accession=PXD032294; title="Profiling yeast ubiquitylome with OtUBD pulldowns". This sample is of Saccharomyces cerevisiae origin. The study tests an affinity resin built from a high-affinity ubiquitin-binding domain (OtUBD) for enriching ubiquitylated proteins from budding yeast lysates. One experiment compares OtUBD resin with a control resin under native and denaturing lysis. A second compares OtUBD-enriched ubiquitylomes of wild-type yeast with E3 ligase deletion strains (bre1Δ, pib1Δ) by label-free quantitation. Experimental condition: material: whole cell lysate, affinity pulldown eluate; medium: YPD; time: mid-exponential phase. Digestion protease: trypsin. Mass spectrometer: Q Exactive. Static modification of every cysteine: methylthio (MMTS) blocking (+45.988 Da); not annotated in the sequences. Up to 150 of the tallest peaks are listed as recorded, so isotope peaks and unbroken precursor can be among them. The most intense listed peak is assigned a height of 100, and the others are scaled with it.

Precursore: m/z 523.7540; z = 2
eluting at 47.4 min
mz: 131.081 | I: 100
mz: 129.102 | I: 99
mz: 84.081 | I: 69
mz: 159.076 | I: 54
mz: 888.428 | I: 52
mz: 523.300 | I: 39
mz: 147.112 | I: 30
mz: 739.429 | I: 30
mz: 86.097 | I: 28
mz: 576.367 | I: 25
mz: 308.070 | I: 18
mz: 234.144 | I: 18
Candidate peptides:
- SACYTSLKK - 99%
Monoisotopic mass: 1045.4936 Da
Precursor mass error: -0.2 ppm
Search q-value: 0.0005
Protein: Heat shock protein STI1 (STI1, P15705)
Location: 47-55
Neutral mass: 1045.493 Da
Order not shown by the fragments: S1-A2, T5-K8
Interpreted peaks:
mz,ion
84.081,Imm-K-NH3
86.097,Imm-L/I
129.102,y1-H2O
131.081,a2
147.112,y1
159.076,b2
308.070,b3
576.367,y5
739.429,y6
888.428,y7